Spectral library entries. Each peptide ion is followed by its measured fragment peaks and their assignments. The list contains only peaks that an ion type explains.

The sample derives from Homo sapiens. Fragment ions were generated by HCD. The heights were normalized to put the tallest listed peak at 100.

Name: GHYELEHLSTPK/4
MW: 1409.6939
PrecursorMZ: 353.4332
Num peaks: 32
110.0722 41 imm. H
129.1030 30 y1-H2O
130.0870 15 y1-NH3
136.0764 32 imm. Y
147.1137 26 y1
167.0933 20 a2
195.0887 100 b2
226.1560 13 y2-H2O
244.1669 74 y2
249.0991 31 int(EH-H2O)
251.1518 8 int(HL)
267.1096 21 int(EH)
340.1426 9 b3-H2O
341.6994 24 y6^2
345.2158 4 y3
358.1524 52 b3
362.1848 8 int(LEH-H2O)
380.1950 22 int(LEH)
397.2158 34 y7-H2O^2
406.2208 16 y7^2
424.6901 24 b7-H2O^2
432.2479 11 y4
433.6965 13 b7^2
462.7637 8 y8^2
469.1837 4 b4-H2O
487.1951 30 b4
518.2817 3 y9-H2O^2
524.7479 12 b9-H2O^2
545.3336 21 y5
682.3925 7 y6
711.3112 8 b6-H2O
729.3259 9 b6
Conf.: firm, 99%

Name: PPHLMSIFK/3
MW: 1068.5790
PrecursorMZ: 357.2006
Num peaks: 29
104.0534 16 imm. M
110.0718 49 imm. H
120.0813 49 imm. F
129.1026 33 y1-H2O
130.0867 19 y1-NH3
147.1130 26 y1
166.5897 2 b3^2
173.1287 10 int(SI-CO)
183.1129 4 int(SI-H2O)
201.1237 100 int(SI)
207.1243 4 int(PH-CO)
223.1554 6 int(HL-CO)
235.1194 20 int(PH)
251.1508 8 int(HL)
276.1701 4 y2-H2O
294.1817 32 y2
332.1720 21 b3
348.2032 2 int(PHL)
407.2653 4 y3
417.2599 9 a4
438.2448 9 y7^2
445.2565 21 b4
494.2968 15 y4
576.2959 2 b5
625.3373 8 y5
645.3175 5 b6-H2O
663.3274 8 b6
738.4197 7 y6
875.4786 2 y7
Conf.: firm, 99%